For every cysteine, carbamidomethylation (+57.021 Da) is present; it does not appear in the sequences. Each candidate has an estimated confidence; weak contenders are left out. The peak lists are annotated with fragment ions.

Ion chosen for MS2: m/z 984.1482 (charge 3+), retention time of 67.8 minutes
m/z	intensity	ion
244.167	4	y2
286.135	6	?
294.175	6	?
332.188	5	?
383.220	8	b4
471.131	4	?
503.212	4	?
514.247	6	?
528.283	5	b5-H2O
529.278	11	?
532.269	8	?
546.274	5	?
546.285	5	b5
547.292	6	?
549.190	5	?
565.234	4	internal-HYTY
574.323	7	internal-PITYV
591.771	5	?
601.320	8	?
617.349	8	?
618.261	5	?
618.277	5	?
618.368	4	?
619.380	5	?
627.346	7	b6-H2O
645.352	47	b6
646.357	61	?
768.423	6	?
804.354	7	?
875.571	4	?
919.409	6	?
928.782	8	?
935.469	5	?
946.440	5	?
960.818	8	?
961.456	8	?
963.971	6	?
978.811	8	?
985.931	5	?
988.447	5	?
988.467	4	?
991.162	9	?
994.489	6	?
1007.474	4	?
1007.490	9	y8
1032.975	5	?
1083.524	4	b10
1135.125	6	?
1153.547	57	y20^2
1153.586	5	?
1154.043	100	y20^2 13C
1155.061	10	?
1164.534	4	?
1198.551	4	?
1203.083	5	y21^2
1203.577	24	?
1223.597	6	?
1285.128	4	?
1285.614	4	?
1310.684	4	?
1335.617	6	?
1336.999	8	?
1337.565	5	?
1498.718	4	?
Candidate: APITYVPPEDSMDLLTTVQAHYTYPK
ID confidence: 0.60
Other candidates: none
Observed mass: 2949.423 Da

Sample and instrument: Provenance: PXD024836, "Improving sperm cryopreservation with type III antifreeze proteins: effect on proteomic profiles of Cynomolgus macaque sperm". The sample: organism: Macaca fascicularis; material: sperm. The protease used was trypsin. Mass spectrometer used: timsTOF Pro.